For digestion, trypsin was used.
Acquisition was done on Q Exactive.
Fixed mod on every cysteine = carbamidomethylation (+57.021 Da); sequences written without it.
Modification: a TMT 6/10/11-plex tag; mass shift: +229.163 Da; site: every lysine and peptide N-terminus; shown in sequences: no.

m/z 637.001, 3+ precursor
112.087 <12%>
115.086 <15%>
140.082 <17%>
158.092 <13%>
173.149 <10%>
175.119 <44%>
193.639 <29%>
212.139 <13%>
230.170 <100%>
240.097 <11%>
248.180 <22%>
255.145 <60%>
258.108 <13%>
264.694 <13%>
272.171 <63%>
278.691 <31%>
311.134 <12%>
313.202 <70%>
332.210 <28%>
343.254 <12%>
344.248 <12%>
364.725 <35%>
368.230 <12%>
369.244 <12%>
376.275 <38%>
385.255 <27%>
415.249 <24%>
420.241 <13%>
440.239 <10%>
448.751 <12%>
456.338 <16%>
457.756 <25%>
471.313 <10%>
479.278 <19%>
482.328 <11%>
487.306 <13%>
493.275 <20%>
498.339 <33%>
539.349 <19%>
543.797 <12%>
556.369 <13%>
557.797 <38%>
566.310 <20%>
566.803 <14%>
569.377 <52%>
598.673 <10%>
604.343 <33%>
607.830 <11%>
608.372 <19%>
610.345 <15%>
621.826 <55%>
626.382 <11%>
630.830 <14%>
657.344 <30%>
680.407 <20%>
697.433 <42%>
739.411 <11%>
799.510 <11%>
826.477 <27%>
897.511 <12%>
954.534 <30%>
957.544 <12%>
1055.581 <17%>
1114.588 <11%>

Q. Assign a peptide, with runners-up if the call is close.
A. RIGS[Phospho]MTGAEQALLPR, probability 0.98

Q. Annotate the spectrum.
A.
immonium R-NH3	112.087
y1-NH3	158.092
y1	175.119
b1 2+	193.639
tag ion	230.170
int EQ-H2O	240.097
y2-NH3	255.145
int EQ	258.108
y2	272.171
b3 2+	278.691
b4-H3PO4 2+	313.202
y3-NH3	368.230
y3	385.255
b7-H3PO4 2+	457.756
b2-NH3	482.328
b8-H3PO4 2+	493.275
y4	498.339
b3-NH3	539.349
b9-H3PO4 2+	557.797
y5	569.377
prec-H3PO4 3+	604.343
b10-H3PO4 2+	621.826
b11-H3PO4 2+	657.344
y6-NH3	680.407
y6	697.433
y7	826.477
y8	897.511
y9	954.534
y10	1055.581
b9-H3PO4	1114.588

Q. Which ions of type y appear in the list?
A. y1, y2, y3, y4, y5, y6, y7, y8, y9 and y10.

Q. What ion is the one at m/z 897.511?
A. The ion y8 accounts for m/z 897.511: the last 8 residues (AEQALLPR), charge 1+.

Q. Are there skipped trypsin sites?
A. The enzyme failed to cut after R1, giving a count of 1.